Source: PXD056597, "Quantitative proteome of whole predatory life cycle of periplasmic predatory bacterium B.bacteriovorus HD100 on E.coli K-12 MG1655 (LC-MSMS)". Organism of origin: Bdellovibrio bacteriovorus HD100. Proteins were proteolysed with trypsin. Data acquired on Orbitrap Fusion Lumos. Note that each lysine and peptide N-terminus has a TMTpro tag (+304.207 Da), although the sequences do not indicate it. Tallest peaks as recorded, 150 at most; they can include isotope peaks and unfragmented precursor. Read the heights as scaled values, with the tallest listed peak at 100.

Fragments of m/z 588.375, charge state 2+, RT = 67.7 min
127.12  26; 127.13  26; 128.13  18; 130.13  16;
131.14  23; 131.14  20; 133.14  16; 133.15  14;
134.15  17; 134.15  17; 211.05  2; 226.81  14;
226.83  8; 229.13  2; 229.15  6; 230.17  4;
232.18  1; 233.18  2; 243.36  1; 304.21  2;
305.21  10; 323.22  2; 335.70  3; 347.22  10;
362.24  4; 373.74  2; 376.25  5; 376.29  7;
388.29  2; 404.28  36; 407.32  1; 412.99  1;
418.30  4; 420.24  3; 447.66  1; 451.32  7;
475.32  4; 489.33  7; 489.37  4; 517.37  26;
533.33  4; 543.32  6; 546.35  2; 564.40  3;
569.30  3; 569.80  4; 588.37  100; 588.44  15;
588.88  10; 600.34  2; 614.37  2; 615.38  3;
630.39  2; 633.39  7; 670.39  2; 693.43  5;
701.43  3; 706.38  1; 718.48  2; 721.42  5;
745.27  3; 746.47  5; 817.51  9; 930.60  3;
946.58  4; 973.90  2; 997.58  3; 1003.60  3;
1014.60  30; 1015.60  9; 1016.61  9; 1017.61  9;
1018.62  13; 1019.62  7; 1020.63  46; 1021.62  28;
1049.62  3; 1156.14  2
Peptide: GLASIALAR [fairly confident]
Modified residues: only the fixed ones | Elemental formula: C46[13C]7H95N13[15N]2O14 | Share of listed intensity explained: 48% | Bonds covered: 7 of 8
Assignments: 630.39 y6, 701.43 y7, 362.24 b1, 475.32 b2, 546.35 b3, 633.39 b4, 746.47 b5, 817.51 b6, 930.60 b7, 229.13 y2-NH3, 615.38 b4-H2O, 718.48 a5, 588.37 precursor++, 305.21 cleaved tag, 127.12 reporter ion, 127.13 reporter ion, 128.13 reporter ion, 130.13 reporter ion, 131.14 reporter ion, 131.14 reporter ion, 133.14 reporter ion, 133.15 reporter ion, 134.15 reporter ion, 134.15 reporter ion, 588.88 precursor++ M+1